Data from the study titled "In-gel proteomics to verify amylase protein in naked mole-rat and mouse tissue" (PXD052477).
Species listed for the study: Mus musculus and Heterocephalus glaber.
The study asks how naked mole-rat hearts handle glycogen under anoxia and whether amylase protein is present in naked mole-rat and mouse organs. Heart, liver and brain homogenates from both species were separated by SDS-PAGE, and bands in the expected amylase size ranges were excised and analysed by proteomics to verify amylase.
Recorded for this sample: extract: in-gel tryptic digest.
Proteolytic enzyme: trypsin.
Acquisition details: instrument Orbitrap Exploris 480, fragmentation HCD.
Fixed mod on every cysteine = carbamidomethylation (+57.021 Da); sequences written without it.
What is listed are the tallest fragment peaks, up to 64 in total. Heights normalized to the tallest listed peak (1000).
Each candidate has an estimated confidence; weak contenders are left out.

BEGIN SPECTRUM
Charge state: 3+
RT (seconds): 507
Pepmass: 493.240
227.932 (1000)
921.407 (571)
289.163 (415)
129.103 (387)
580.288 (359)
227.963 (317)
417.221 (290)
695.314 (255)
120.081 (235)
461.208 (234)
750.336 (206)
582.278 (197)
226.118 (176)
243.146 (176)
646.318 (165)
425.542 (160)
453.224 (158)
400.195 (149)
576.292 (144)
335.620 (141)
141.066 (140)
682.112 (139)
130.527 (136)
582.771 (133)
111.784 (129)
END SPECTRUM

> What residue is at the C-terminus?
R, arginine.

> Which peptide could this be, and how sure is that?
1. ADKNKPEDYQGGR, probability 99%

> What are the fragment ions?
243.15 = internal-KN | 289.16 = y3 | 400.20 = y4-NH3 | 417.22 = y4 | 461.21 = y8²⁺ | 580.29 = y5 | 582.28 = y10²⁺ | 646.32 = y11²⁺ | 695.31 = y6 | 921.41 = y8

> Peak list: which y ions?
y3, y4, y5, y6, y8, y10 and y11.